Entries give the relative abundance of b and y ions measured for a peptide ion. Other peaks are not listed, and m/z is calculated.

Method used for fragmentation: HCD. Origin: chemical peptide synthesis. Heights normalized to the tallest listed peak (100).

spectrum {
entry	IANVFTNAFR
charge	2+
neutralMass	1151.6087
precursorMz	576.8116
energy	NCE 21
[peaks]
755.383 100 [y6]
299.171 42 [b3]
398.240 38 [b4]
608.315 36 [y5]
185.128 29 [b2]
968.495 28 [y8]
484.751 23 [y8++]
854.452 15 [y7]
507.267 11 [y4]
545.308 9 [b5]
1039.532 9 [y9]
322.187 6 [y2]
520.270 6 [y9++]
175.119 4 [y1]
393.224 3 [y3]
646.356 2 [b6]
831.436 1 [b8]
}

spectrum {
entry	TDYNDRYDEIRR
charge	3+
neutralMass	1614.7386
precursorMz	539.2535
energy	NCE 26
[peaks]
287.177 100 [y4++]
222.656 80 [y3++]
700.339 43 [y10++]
504.273 40 [y7++]
1043.406 30 [b8]
217.082 25 [b2]
175.119 20 [y1]
757.853 20 [y11++]
721.321 18 [b11++]
1172.449 18 [b9]
618.808 12 [y9++]
609.215 10 [b5]
380.145 5 [b3]
426.222 5 [y6++]
561.786 5 [y8++]
331.220 3 [y2]
573.347 3 [y4]
}

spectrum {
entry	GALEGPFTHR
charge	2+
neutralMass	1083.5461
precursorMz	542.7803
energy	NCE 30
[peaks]
714.368 100 [y6]
843.411 50 [y7]
657.347 38 [y5]
242.150 27 [b3]
357.688 22 [y6++]
478.751 20 [y8++]
175.119 11 [y1]
422.209 10 [y7++]
329.177 8 [y5++]
956.495 7 [y8]
312.178 6 [y2]
371.193 6 [b4]
560.294 6 [y4]
129.066 4 [b2]
514.270 3 [y9++]
428.214 2 [b5]
}

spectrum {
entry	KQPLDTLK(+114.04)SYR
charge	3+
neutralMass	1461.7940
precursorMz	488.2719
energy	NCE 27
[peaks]
667.352 100 [y4]
425.214 77 [y3]
603.828 54 [y9++]
683.372 27 [b6]
334.180 25 [y4++]
582.325 24 [b5]
441.246 17 [y6++]
390.722 16 [y5++]
796.456 16 [b7]
780.436 15 [y5]
338.182 13 [y2]
175.119 11 [y1]
257.161 11 [b2]
996.511 11 [y7]
881.484 7 [y6]
467.298 6 [b4]
519.801 5 [b8++]
563.317 4 [b9++]
342.190 3 [b6++]
555.301 3 [y8++]
1109.595 3 [y8]
354.214 2 [b3]
498.759 2 [y7++]
}

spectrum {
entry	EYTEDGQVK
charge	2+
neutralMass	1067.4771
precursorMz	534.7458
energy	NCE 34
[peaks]
546.288 100 [y5]
776.378 97 [y7]
675.331 66 [y6]
431.261 51 [y4]
246.181 28 [y2]
147.113 23 [y1]
293.113 10 [b2]
388.693 9 [y7++]
939.442 5 [y8]
374.240 4 [y3]
470.225 2 [y8++]
}

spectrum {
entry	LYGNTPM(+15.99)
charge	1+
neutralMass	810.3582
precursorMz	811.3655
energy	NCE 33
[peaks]
263.106 100 [y2]
364.154 10 [y3]
166.053 7 [y1]
277.155 7 [b2]
549.267 4 [b5]
334.176 2 [b3]
448.219 2 [b4]
}

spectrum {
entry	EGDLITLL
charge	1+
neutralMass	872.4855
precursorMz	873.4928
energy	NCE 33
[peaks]
302.098 100 [b3]
415.182 79 [b4]
629.314 20 [b6]
528.266 19 [b5]
245.186 11 [y2]
742.398 5 [b7]
346.234 4 [y3]
132.102 2 [y1]
459.318 2 [y4]
}

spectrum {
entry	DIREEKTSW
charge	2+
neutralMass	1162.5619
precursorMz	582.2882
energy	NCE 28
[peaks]
524.775 100 [y8++]
292.129 35 [y2]
480.243 29 [b8++]
205.097 24 [y1]
771.400 18 [b6]
643.305 12 [b5]
872.447 12 [b7]
436.727 6 [b7++]
}

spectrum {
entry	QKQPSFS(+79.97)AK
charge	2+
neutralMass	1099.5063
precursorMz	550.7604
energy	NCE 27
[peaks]
716.302 100 [y6]
385.219 42 [b3]
257.161 14 [b2]
147.113 13 [y1]
218.150 10 [y2]
385.148 6 [y3]
532.217 6 [y4]
844.360 5 [y7]
}

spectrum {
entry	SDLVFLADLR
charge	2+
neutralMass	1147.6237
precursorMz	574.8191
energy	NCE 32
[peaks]
734.420 100 [y6]
316.150 58 [b3]
288.203 49 [y2]
833.488 32 [y7]
587.351 27 [y5]
474.267 16 [y4]
203.066 14 [b2]
415.219 8 [b4]
175.119 6 [y1]
403.230 6 [y3]
946.572 6 [y8]
562.287 2 [b5]
}

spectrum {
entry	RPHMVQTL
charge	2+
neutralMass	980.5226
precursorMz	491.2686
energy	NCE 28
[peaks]
375.197 100 [b6++]
749.388 80 [b6]
621.329 78 [b5]
233.150 51 [y2]
254.161 46 [b2]
425.721 43 [b7++]
132.102 31 [y1]
522.261 27 [b4]
361.208 26 [y3]
261.634 19 [b4++]
850.435 18 [b7]
391.220 17 [b3]
728.376 15 [y6]
311.168 13 [b5++]
}

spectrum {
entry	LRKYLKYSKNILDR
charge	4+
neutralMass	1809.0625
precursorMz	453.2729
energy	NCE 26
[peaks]
403.230 100 [y3]
432.259 45 [b10+++]
516.314 37 [y4]
590.864 37 [b9++]
469.954 36 [b11+++]
401.769 31 [b6++]
504.777 30 [y8++]
290.146 27 [y2]
394.245 21 [b9+++]
175.119 18 [y1]
568.825 11 [y9++]
630.357 11 [y5]
647.885 11 [b10++]
417.247 8 [y10+++]
423.246 7 [y7++]
483.300 7 [b7++]
674.435 7 [b5]
258.661 5 [y4++]
337.721 5 [b5++]
379.552 5 [y9+++]
507.649 5 [b12+++]
526.816 5 [b8++]
315.682 4 [y5++]
398.287 4 [b3]
545.991 4 [b13+++]
281.179 3 [b4++]
379.730 3 [y6++]
471.601 3 [y11+++]
561.351 3 [b4]
704.427 3 [b11++]
202.119 2 [y3++]
625.367 2 [y10++]
802.530 1 [b6]
}